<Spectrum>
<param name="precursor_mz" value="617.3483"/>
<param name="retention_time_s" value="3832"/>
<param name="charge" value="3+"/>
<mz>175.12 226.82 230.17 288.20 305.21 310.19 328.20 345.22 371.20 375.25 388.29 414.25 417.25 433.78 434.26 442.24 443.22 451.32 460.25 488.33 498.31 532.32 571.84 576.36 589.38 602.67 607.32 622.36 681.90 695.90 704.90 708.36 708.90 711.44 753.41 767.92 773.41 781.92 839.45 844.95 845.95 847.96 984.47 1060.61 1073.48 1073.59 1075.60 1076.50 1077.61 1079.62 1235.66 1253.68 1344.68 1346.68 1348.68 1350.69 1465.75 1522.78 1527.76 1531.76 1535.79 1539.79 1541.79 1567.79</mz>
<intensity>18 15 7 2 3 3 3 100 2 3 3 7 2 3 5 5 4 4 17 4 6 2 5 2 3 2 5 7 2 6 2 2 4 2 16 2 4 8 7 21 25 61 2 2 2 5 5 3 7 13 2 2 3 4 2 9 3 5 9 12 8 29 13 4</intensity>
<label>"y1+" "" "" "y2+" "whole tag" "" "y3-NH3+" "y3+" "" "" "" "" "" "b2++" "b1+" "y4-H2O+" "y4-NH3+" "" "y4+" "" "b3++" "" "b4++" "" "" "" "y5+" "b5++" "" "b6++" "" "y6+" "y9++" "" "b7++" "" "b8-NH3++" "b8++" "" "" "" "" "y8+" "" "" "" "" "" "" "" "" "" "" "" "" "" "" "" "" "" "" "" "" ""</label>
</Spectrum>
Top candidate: (tmtpro)-EK(tmtpro)EFTFN(deam)GIR
Certainty: 0.99
Mods: a TMTpro tag on the N-terminus, a TMTpro tag on K2 and deamidation on N7
Molecular formula: C72[13C]14H134N16[15N]4O24
Calculated mass: 1849.0231 Da
Explained intensity: 41%
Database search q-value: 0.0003
Neutral mass: 1849.023 Da
Stretches of unproven order: none

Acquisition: Proteins were subjected to digestion with trypsin. Spectrometer: Orbitrap Fusion Lumos.